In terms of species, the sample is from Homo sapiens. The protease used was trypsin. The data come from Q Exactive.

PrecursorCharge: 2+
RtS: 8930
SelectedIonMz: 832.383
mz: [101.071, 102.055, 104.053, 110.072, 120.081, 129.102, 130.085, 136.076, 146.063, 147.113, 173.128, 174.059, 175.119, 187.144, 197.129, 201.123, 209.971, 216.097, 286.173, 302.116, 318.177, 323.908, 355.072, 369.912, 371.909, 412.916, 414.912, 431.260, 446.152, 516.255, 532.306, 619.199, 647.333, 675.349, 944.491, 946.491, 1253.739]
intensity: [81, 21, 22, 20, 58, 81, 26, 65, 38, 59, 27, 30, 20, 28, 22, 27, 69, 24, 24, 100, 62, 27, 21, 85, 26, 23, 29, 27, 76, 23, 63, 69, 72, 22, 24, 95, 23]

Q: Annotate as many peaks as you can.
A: Imm-Q at 101.071, Imm-M at 104.053, y1-H2O at 129.102, y1-NH3 at 130.085, a1 at 146.063, y1 at 147.113, b1 at 174.059, QS internal at 216.097, b2 at 302.116, y3 at 318.177, y4 at 431.260, QSDD internal at 446.152, y5 at 532.306, b5 at 619.199, y6 at 647.333, y8 at 946.491

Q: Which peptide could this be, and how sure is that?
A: (ac)-MQSDDVIWDTLGNK - 0.99

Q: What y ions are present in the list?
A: y1, y3, y4, y5, y6 and y8.

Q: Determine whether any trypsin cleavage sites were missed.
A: No missed sites.